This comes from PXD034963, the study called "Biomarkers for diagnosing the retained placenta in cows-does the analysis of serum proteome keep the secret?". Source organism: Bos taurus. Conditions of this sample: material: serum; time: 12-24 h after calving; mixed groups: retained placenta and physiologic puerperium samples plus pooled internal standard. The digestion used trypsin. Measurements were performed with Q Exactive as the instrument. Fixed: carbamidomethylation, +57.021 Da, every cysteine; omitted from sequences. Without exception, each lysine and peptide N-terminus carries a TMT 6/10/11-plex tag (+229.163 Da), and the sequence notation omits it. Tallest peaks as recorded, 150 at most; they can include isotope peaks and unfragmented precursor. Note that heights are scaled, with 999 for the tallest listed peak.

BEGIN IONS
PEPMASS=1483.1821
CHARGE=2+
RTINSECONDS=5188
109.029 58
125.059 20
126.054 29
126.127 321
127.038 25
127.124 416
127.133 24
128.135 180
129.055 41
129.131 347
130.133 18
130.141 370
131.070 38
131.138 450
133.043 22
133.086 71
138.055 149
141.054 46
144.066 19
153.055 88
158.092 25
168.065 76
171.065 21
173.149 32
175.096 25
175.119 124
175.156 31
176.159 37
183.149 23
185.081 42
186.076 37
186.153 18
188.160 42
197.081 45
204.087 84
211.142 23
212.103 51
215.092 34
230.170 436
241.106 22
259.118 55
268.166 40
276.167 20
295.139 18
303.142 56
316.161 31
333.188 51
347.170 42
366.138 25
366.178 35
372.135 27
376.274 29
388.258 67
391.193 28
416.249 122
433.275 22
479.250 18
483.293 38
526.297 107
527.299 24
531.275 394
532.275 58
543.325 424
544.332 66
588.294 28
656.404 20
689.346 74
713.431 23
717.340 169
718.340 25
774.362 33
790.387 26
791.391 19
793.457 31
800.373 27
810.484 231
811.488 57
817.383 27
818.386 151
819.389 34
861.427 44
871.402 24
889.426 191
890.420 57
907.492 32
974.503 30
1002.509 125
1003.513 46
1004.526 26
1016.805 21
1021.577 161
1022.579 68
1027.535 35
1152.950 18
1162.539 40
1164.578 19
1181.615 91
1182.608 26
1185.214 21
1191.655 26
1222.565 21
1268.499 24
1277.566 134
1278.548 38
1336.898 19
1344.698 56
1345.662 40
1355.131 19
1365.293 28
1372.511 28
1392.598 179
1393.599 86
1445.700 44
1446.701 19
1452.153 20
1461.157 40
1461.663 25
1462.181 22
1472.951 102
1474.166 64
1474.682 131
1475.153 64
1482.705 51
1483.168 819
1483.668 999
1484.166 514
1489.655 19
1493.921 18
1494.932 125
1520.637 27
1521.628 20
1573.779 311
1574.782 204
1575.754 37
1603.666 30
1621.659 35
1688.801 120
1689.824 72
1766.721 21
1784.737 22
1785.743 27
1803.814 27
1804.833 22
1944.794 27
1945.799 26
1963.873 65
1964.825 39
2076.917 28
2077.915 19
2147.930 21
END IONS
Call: WDGETAICDDGATYCPNPGIPLGTR - 99%
Mods: only the fixed ones; Monoisotopic mass: 2964.3585 Da; Share of listed intensity explained: 58%; Backbone bonds with an ion: 20 of 24; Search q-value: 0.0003; Species: Bos taurus; Measured neutral mass: 2964.350 Da
Fragment ions: 126.127 tag reporter; 127.124 tag reporter; 127.133 tag reporter; 128.135 tag reporter; 129.131 tag reporter; 130.133 tag reporter; 130.141 tag reporter; 131.138 tag reporter; 133.043 Imm-C(cam); 158.092 y1-NH3; 175.119 y1; 183.149 int IP-CO; 211.142 int IP; 212.103 int PN; 230.170 whole tag; 268.166 int PGI; 276.167 y2; 316.161 y3-NH3; 333.188 y3; 366.178 int PNPG; 372.135 int CPN; 388.258 a1; 416.249 b1; 526.297 y5-NH3; 527.299 y5-NH3 M+1; 531.275 b2; 532.275 b2 M+1; 543.325 y5; 544.332 y5 M+1; 588.294 b3; 656.404 y6; 689.346 a4; 713.431 y7; 717.340 b4; 718.340 b4 M+1; 790.387 a5; 791.391 a5 M+1; 793.457 y8-NH3; 800.373 b5-H2O; 810.484 y8; 811.488 y8 M+1; 818.386 b5; 819.389 b5 M+1; 861.427 a6; 889.426 b6; 907.492 y9-NH3; 1002.509 b7; 1003.513 b7 M+1; 1021.577 y10; 1022.579 y10 M+1; 1162.539 b8; 1164.578 y11-NH3; 1181.615 y11; 1182.608 y11 M+1; 1277.566 b9; 1392.598 b10; 1393.599 b10 M+1; 1474.166 parent-H2O²⁺; 1474.682 parent-NH3²⁺; 1520.637 b12; 1521.628 b12 M+1; 1573.779 y15; 1574.782 y15 M+1; 1688.801 y16; 1803.814 y17; 1944.794 b15; 1945.799 b15 M+1; 1963.873 y18